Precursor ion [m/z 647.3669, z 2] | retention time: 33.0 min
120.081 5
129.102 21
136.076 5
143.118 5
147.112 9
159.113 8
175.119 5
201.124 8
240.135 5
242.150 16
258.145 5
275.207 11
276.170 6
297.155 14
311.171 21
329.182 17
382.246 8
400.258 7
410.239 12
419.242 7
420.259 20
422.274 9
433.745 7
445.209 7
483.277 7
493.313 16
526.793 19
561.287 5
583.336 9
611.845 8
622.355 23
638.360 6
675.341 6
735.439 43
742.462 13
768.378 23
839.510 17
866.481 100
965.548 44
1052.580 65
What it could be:
1. AGLSVMIEAFKK 99%
Chemical formula: C59H100N14O16S; Mass error: +2.3 ppm; Matched intensity: 78%; Bonds covered: 11 of 11; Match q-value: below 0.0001; Organism: Akkermansia muciniphila; Order not shown by the fragments: none
Annotation:
120.08: imm F
129.10: y1-H2O
147.11: y1
201.12: internal LS
240.14: internal GLS-H2O
242.15: b3
258.15: internal GLS
275.21: y2
276.17: internal FK
311.17: b4-H2O
329.18: b4
410.24: b5-H2O
422.27: y3
433.75: y7++
445.21: internal MIEA
483.28: y8++
493.31: y4
526.79: y9++
583.34: y10++
611.85: y11++
622.36: y5
638.36: prec-H2O++
735.44: y6
866.48: y7
965.55: y8
1052.58: y9

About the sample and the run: The sample originates from Akkermansia muciniphila ATCC BAA-835. Sample conditions: strain: MucT (ATCC BAA-835); material: cells; medium: basal medium; treatment: vehicle control; time: 12 h. Digestion enzyme: trypsin. Acquired on Orbitrap Exploris 480 with HCD.